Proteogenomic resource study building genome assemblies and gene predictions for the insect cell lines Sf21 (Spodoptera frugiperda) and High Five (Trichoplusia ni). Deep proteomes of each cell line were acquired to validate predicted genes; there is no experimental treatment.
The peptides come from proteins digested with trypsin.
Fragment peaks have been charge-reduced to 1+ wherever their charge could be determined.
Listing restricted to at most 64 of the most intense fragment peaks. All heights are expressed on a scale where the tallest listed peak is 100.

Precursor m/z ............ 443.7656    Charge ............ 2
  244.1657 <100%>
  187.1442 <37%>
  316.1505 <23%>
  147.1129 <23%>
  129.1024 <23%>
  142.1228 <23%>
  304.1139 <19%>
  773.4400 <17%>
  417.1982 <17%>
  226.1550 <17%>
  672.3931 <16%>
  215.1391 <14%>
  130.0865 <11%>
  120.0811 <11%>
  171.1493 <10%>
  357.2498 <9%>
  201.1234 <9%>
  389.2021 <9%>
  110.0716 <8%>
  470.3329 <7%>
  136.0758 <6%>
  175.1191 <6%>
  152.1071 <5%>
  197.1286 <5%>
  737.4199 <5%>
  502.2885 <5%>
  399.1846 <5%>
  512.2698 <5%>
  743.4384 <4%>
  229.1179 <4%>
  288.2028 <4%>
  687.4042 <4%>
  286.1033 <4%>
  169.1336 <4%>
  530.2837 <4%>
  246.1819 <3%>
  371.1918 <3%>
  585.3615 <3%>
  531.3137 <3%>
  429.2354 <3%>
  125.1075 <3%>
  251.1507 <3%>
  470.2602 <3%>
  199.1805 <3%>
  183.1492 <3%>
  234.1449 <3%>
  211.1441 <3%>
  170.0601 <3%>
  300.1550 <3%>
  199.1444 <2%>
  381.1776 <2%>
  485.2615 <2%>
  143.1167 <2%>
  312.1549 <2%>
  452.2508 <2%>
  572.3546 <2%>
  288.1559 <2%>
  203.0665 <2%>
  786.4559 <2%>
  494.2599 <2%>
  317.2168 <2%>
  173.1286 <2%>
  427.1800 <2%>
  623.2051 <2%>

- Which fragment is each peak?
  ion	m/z
y1 +K	147.11
y2 +P	244.17
y3 +L	357.25
y4 +L	470.33
y5 +D	585.36
y6 +S	672.39
y7 +T	773.44
b2 +IT	215.14
b4 +SD	417.20
b5 +L	530.28
y1-H2O	129.10
y1-NH3	130.09
y2-H2O	226.16
b2-H2O	197.13
b4-H2O	399.18
b5-H2O	512.27
a2	187.14
a4	389.20
a5	502.29
internal-LP-CO	183.15
internal-DL-CO	201.12
internal-SD	203.07
internal-LP	211.14
internal-DL	229.12
internal-TSD-H2O	286.10
internal-TSD	304.11
internal-SDL	316.15
internal-SDLL	429.24

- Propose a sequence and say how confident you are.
  ITSDLLPK
Est. probability: 0.99
Other possibilities: -

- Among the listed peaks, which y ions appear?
  y1, y2, y3, y4, y5, y6 and y7.